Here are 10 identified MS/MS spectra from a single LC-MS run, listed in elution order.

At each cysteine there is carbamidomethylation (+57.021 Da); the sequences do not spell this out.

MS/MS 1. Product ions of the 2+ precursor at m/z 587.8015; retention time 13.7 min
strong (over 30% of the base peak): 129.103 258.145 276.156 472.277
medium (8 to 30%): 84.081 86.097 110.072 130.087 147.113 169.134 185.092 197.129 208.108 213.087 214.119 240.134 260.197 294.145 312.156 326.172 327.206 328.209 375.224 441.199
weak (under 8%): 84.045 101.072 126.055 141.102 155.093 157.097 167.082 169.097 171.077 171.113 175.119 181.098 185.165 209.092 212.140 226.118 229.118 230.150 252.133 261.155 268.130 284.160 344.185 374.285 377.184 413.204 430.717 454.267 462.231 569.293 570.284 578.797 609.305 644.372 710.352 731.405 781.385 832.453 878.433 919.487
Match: QPAPATFGGSNK, 90%
Monoisotopic mass: 1173.5778 Da | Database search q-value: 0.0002 | Protein's organism: Felis catus
Assigned peaks: 84.05 [imm(Q-NH3)], 84.08 [imm(K-NH3)], 101.07 [a1], 129.10 [y1-H2O], 130.09 [y1-NH3], 147.11 [y1], 208.11 [b2-H2O], 209.09 [b2-NH3], 226.12 [b2], 261.16 [y2], 377.18 [b4-NH3], 430.72 [y9-H2O²⁺], 462.23 [y5], 578.80 [p-H2O²⁺], 609.31 [y6], 710.35 [y7], 781.39 [y8], 878.43 [y9]

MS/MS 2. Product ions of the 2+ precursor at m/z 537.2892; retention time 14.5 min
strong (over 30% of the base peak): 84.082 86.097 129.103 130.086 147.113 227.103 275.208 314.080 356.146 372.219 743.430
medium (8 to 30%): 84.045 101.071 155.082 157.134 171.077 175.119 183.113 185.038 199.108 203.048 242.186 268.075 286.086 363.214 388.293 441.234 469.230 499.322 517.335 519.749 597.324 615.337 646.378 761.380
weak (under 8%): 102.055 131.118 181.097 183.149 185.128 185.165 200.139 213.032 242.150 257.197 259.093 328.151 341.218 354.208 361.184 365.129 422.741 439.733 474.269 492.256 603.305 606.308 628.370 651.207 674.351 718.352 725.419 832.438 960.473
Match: IAQSAELADR, 90%
Monoisotopic mass: 1072.5513 Da | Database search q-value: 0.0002 | Protein's organism: Felis catus
Assigned peaks: 84.05 [imm(E-H2O)], 86.10 [imm(L/I)], 101.07 [imm(Q)], 102.06 [imm(E)], 157.13 [a2], 175.12 [y1], 185.13 [b2], 361.18 [y3], 474.27 [y4], 603.31 [y5], 674.35 [y6], 761.38 [y7], 960.47 [y9]

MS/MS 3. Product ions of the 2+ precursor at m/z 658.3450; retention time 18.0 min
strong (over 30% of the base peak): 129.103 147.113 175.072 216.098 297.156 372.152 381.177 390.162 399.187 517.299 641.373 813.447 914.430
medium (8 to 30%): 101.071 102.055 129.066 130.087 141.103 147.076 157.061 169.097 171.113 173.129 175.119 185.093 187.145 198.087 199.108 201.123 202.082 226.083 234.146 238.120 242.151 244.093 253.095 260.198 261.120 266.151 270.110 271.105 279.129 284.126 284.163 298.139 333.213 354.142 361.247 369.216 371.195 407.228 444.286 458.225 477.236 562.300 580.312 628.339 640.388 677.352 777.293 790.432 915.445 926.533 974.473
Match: SSSQIPAQPSVSK, 99%
Monoisotopic mass: 1314.6779 Da | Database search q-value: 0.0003 | Protein's organism: Felis catus
Assigned peaks: 101.07 [imm(Q)], 129.10 [y1-H2O], 130.09 [y1-NH3], 147.08 [a2], 147.11 [y1], 157.06 [b2-H2O], 175.07 [b2], 234.15 [y2], 244.09 [b3-H2O], 266.15 [internal PSV-H2O], 284.16 [internal PSV], 297.16 [internal PAQ], 333.21 [y3], 371.20 [internal PSVS], 372.15 [b4-H2O], 390.16 [b4], 407.23 [y8²⁺], 517.30 [y5], 580.31 [internal PAQPSV], 813.45 [y8], 926.53 [y9]

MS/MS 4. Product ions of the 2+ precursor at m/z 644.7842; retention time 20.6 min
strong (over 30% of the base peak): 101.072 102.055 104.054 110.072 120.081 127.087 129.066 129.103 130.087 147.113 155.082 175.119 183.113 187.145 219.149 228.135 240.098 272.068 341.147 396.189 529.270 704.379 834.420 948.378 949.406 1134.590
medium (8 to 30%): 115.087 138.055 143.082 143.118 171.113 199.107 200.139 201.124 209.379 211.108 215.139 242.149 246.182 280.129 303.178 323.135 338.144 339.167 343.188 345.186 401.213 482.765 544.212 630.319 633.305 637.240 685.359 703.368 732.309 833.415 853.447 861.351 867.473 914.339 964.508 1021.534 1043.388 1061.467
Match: (pyro)-QCVEHYNEVK, 99%
Monoisotopic mass: 1287.5554 Da | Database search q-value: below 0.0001 | Protein's organism: Felis catus
Assigned peaks: 101.07 [imm(Q)], 102.06 [imm(E)], 110.07 [imm(H)], 129.10 [y1-H2O], 130.09 [y1-NH3], 147.11 [y1], 246.18 [y2], 272.07 [b2], 637.24 [b5], 914.34 [b7], 1043.39 [b8]

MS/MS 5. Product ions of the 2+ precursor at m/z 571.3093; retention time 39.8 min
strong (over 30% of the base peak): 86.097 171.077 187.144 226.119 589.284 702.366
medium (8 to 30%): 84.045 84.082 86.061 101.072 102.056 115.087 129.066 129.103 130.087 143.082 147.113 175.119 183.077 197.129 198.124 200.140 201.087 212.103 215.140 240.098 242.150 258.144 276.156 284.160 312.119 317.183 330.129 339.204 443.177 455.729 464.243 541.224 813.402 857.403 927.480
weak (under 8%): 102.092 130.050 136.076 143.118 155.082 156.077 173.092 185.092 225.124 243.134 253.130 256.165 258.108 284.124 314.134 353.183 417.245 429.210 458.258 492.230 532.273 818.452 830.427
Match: TLPQLPSEEK, 99%
Monoisotopic mass: 1140.6027 Da | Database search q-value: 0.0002 | Protein's organism: Felis catus
Assigned peaks: 84.05 [imm(E-H2O)], 84.08 [imm(K-NH3)], 86.10 [imm(L/I)], 101.07 [imm(Q)], 102.06 [imm(E)], 129.10 [y1-H2O], 130.09 [y1-NH3], 147.11 [y1], 185.09 [internal PS], 187.14 [a2], 197.13 [b2-H2O], 198.12 [internal PQ-CO], 215.14 [b2], 226.12 [internal PQ], 242.15 [internal QL], 258.14 [y2-H2O], 276.16 [y2], 314.13 [internal PSE], 339.20 [internal LPQ], 443.18 [internal PSEE], 455.73 [y8-NH3²⁺], 464.24 [y8²⁺], 492.23 [y4], 589.28 [y5], 702.37 [y6], 813.40 [y7-NH3], 830.43 [y7], 927.48 [y8]

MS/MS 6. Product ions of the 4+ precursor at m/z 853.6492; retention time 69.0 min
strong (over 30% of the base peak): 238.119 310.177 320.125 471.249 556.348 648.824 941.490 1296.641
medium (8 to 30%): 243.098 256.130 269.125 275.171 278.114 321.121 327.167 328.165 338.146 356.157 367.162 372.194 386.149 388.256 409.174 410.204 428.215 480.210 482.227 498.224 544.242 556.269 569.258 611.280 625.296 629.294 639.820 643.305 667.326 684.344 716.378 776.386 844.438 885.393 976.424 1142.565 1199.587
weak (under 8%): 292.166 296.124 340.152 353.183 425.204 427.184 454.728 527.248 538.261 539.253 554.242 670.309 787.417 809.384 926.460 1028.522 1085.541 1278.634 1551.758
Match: (ac)-AEPSAATQSPSVSSSSSGAEPSAPGGGSPGACPALGAK, 99%
Monoisotopic mass: 3410.5532 Da | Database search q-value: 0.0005 | Protein's organism: Felis catus
Assigned peaks: 238.12 [internal PSA-H2O], 243.10 [b2], 256.13 [internal PSA], 269.13 [internal PGGG], 275.17 [y3], 327.17 [internal PSAA], 340.15 [b3], 353.18 [internal PSAP], 356.16 [internal PGGGS], 386.15 [internal PGAC], 388.26 [y4], 409.17 [b4-H2O], 410.20 [internal PSAPG], 427.18 [b4], 428.22 [internal PSAAT], 471.25 [y10²⁺], 480.21 [b5-H2O], 498.22 [b5], 554.24 [internal PGACPA], 556.35 [y6], 569.26 [b6], 639.82 [y15-H2O²⁺], 648.82 [y15²⁺], 670.31 [b7], 684.34 [y16²⁺], 716.38 [y7], 776.39 [y18²⁺], 787.42 [y8], 844.44 [y9], 885.39 [b9], 941.49 [y10], 1028.52 [y11], 1085.54 [y12], 1142.57 [y13], 1199.59 [y14], 1278.63 [y15-H2O], 1296.64 [y15], 1551.76 [y18]

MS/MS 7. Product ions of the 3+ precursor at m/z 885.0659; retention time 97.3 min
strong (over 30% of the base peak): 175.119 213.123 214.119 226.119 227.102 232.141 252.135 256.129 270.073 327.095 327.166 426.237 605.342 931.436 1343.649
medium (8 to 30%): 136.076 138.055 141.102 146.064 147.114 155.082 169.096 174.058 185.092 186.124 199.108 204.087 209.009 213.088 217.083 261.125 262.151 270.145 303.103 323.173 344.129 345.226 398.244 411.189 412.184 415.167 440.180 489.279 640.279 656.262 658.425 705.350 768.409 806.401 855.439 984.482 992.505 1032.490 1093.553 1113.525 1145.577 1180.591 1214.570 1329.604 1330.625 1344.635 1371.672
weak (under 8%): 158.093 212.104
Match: (ac)-MEPATAPQPDMAPELTPEEEQATK, 90%
Monoisotopic mass: 2652.1935 Da | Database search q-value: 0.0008 | Protein's organism: Felis catus
Assigned peaks: 146.06 [a1], 147.11 [y1], 174.06 [b1], 303.10 [b2], 705.35 [y6], 931.44 [y8], 1032.49 [y9], 1145.58 [y10], 1371.67 [y12]

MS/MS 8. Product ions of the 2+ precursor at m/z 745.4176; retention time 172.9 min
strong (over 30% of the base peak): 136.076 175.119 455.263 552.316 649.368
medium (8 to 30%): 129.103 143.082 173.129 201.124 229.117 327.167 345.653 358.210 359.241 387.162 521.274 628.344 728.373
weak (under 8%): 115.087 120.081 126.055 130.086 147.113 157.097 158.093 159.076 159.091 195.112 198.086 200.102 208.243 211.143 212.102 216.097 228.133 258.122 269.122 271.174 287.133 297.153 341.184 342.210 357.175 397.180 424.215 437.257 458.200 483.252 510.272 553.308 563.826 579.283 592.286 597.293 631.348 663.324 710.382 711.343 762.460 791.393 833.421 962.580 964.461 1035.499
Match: AAGTGGLSLLPPPPGGK, 99%
Monoisotopic mass: 1488.8300 Da | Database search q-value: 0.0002 | Protein's organism: Felis catus
Assigned peaks: 115.09 [a2], 129.10 [y1-H2O], 130.09 [y1-NH3], 143.08 [b2], 147.11 [y1], 159.08 [internal GT], 173.13 [internal LS-CO], 195.11 [internal PP], 198.09 [internal GTG-H2O], 200.10 [b3], 201.12 [internal LS], 211.14 [internal LP], 212.10 [internal PGG], 216.10 [internal GTG], 228.13 [internal GGL], 341.18 [y4-NH3], 358.21 [y4], 397.18 [b6-H2O], 455.26 [y5], 510.27 [b7-H2O], 552.32 [y6], 649.37 [y7], 710.38 [b9-H2O], 762.46 [y8]

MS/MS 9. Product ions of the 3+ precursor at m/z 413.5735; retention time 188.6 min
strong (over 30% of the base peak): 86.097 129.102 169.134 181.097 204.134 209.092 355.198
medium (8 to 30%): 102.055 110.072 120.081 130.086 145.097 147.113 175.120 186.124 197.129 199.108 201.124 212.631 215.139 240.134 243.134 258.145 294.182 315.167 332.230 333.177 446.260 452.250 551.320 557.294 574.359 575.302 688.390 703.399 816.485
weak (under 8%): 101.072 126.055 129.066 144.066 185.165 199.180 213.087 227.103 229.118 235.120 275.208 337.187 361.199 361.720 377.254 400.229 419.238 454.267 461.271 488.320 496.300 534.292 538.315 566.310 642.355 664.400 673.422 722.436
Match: KEPPVLELEGK, 90%
Monoisotopic mass: 1237.6918 Da
Assigned peaks: 86.10 [imm(L/I)], 102.06 [imm(E)], 129.10 [y1-H2O], 130.09 [y1-NH3], 147.11 [y1], 186.12 [y2-H2O], 204.13 [y2], 240.13 [b2-H2O], 258.15 [b2], 294.18 [internal PPV], 315.17 [y3-H2O], 333.18 [y3], 337.19 [b3-H2O], 355.20 [b3], 446.26 [y4], 452.25 [b4], 534.29 [b5-NH3], 551.32 [b5], 557.29 [y5-H2O], 575.30 [y5], 664.40 [b6], 688.39 [y6]

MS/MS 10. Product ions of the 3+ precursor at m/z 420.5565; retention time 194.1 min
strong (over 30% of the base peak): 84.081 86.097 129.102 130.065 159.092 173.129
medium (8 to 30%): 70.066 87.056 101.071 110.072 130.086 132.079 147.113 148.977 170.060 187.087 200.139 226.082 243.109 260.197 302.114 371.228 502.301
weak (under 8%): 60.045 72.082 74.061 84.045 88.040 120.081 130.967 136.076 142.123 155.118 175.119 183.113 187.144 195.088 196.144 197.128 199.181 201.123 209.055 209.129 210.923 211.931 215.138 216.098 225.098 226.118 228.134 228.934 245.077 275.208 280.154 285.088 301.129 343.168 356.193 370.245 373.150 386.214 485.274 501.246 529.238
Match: AKWDAWNQLK, 99%
Monoisotopic mass: 1258.6459 Da | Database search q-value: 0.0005 | Protein's organism: Felis catus
Assigned peaks: 74.06 [y1²⁺], 84.05 [imm(Q-NH3)], 84.08 [imm(K-NH3)], 86.10 [imm(L/I)], 87.06 [imm(N)], 88.04 [imm(D)], 101.07 [imm(Q)], 129.10 [y1-H2O], 130.09 [y1-NH3], 147.11 [y1], 159.09 [imm(W)], 183.11 [b2-NH3], 200.14 [b2], 260.20 [y2], 356.19 [internal NQL], 370.25 [y3-H2O], 371.23 [y3-NH3], 373.15 [internal WDA], 386.21 [b3], 485.27 [y4-NH3], 501.25 [b4], 502.30 [y4]

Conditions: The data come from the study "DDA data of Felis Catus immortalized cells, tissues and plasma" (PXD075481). The sample originates from Felis catus. Tissue homogenized in 8 M urea, reduced (TCEP), alkylated (iodoacetamide), trypsin digested, C18 cleaned; nanoLC DDA on Q Exactive HF, mostly 4 h gradients, three replicate runs per tissue. Conditions of this sample: material: brain tissue; health: healthy. Protein cleavage by trypsin. Fragment spectra were generated by HCD and measured on Q Exactive HF.